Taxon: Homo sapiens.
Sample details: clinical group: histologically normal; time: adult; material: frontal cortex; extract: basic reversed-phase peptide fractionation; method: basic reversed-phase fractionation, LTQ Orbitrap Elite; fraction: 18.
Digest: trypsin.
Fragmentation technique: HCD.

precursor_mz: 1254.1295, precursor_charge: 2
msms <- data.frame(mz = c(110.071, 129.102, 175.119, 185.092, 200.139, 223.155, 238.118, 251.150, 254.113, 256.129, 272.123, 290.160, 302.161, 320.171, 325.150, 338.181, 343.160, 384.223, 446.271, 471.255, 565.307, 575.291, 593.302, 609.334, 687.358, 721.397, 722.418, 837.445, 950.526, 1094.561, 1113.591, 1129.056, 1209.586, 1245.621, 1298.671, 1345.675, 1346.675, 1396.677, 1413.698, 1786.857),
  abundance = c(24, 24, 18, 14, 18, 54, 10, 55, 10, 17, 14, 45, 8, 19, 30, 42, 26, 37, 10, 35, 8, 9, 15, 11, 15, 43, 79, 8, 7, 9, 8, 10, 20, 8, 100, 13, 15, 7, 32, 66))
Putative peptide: HISPSAKPFEN(deam)GQYLDIYGITR, 99%
Modified residues: deamidation on N11
Theoretical neutral mass: 2506.2492 Da
Cleavages seen: 13 of 21
Order not shown by the fragments: H1-I2, P4-A6, P8-E10, G12-Q13, G19-T21
Annotation: 110.071 -> imm. H, 175.119 -> y1, 185.092 -> internal-SP, 200.139 -> internal-AK, 223.155 -> a2, 238.118 -> internal-PSA-H2O, 251.150 -> b2, 254.113 -> internal-SPS-H2O, 256.129 -> internal-PSA, 272.123 -> internal-SPS, 320.171 -> b3-H2O, 338.181 -> b3, 343.160 -> internal-SPSA, 384.223 -> internal-PSAK, 446.271 -> y4, 565.307 -> a6, 575.291 -> b6-H2O, 593.302 -> b6, 609.334 -> y5, 721.397 -> b7, 722.418 -> y6, 837.445 -> y7, 950.526 -> y8, 1094.561 -> b10, 1113.591 -> y9, 1129.056 -> y20²⁺, 1209.586 -> b11, 1245.621 -> prec-NH3²⁺, 1298.671 -> y11, 1396.677 -> y12-NH3, 1413.698 -> y12, 1786.857 -> y15